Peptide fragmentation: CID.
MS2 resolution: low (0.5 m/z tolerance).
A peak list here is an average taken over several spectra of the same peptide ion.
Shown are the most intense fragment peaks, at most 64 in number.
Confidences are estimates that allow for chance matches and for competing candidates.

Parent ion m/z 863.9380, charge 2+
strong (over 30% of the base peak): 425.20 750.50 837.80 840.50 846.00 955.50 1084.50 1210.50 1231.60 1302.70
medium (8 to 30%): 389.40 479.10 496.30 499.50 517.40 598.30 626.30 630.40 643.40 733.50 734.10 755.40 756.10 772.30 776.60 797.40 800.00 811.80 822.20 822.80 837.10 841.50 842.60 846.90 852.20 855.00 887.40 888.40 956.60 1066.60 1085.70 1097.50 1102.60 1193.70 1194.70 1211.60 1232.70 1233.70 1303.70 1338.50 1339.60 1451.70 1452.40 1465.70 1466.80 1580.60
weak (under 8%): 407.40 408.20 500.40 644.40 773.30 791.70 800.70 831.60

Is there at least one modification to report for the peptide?
No modifications to list.

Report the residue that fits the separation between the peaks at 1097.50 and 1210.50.
A residue mass of 113.08, that of leucine or isoleucine (L/I), matches the observed gap of 113.00.

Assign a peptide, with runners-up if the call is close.
* NFYAFEDPLLQIEK - 99%

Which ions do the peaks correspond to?
b3 = 425.20, b4-NH3 = 479.10, b4 = 496.30, y4 = 517.40, b5-NH3 = 626.30, y5 = 630.40, b5 = 643.40, b5 iso1 = 644.40, y12++ = 733.50, b6-NH3 = 755.40, b6 = 772.30, b6 iso1 = 773.30, y7 = 840.50, y7 iso1 = 841.50, precursor-H2O++ = 855.00, b7 = 887.40, b7 iso1 = 888.40, y8 = 955.50, y8 iso1 = 956.60, y9 = 1084.50, y9 iso1 = 1085.70, b9 = 1097.50, b10 = 1210.50, b10 iso1 = 1211.60, y10 = 1231.60, y10 iso1 = 1232.70, y11 = 1302.70, y11 iso1 = 1303.70, b11 = 1338.50, b11 iso1 = 1339.60, b12 = 1451.70, y12 = 1465.70, y12 iso1 = 1466.80, b13 = 1580.60

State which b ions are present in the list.
b3, b4, b5, b6, b7, b9, b10, b11, b12 and b13.

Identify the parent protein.
Exocyst complex component sec15 (sec15, O75006), residues 527 to 540.

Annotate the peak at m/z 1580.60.
The ion observed at m/z 1580.60 is b13. It represents the first 13 residues (NFYAFEDPLLQIE), charge 1+.

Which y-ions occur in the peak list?
y4, y5, y7, y8, y9, y10, y11 and y12.